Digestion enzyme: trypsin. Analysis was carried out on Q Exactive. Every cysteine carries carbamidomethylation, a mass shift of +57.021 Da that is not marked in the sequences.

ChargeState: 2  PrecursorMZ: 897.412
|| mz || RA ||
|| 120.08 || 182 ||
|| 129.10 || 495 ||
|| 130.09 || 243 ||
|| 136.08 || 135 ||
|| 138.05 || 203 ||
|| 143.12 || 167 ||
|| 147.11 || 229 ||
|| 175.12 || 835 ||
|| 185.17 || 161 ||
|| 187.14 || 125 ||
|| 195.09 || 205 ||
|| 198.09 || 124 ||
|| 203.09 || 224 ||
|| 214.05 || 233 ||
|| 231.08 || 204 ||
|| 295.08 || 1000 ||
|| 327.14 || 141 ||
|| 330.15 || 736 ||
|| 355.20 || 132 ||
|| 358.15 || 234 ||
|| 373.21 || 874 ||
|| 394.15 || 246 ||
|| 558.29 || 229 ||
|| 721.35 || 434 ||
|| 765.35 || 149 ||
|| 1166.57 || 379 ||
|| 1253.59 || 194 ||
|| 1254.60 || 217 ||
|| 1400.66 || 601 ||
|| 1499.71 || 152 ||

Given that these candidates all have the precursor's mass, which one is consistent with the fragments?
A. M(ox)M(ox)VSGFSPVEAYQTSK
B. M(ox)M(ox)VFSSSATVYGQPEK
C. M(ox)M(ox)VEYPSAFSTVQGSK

B: M(ox)M(ox)VFSSSATVYGQPEK. Matched ions (b and y): 5 for A, 10 for B and 5 for C.

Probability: 99%
Matched peaks: imm. F = 120.08, y1-H2O = 129.10, y1-NH3 = 130.09, imm. Y = 136.08, y1 = 147.11, b2-CH4SO = 231.08, b2 = 295.08, b3-CH4SO = 330.15, y3-H2O = 355.20, y3 = 373.21, b3 = 394.15, y5 = 558.29, y6 = 721.35, y11 = 1166.57, y12 = 1253.59, y12 M+1 = 1254.60, y13 = 1400.66, y14 = 1499.71